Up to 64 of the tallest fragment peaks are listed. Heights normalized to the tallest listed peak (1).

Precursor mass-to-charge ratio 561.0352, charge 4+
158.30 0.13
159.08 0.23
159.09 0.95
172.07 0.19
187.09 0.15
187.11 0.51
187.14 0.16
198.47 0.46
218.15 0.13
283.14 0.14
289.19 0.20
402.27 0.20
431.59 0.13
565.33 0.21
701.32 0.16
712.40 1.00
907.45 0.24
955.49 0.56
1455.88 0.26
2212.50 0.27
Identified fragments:
y2: 218.15
y3: 289.19
y4: 402.27
y5: 565.33
y6: 712.40
y8: 955.49
b2: 159.08
internal-GN: 172.07
internal-VS: 187.11
Imm-W: 159.09
Putative IDs:
1. TGVSDEVGTVGNGLGWFYLAAK	0.90
PTMs: none | Molecular formula: C102H153N25O32 | Calculated mass: 2240.1113 Da | Error: +0.2 ppm | Explained intensity: 66% | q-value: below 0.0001 | Organism: Sordaria macrospora | Neutral mass: 2240.112 Da | Order taken from the database: T1-G2, V3-L14, G15-W16, A21-K22

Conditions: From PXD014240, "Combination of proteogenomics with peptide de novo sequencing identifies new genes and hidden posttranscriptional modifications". Sample species: Sordaria macrospora. Sample conditions: strain: R19027 (wild type); genotype: wild type; genome: PRJNA391581; material: mycelium; time: 7 days; medium: BMM liquid medium; method: trypsin digestion, pH 8. Proteins were digested with trypsin.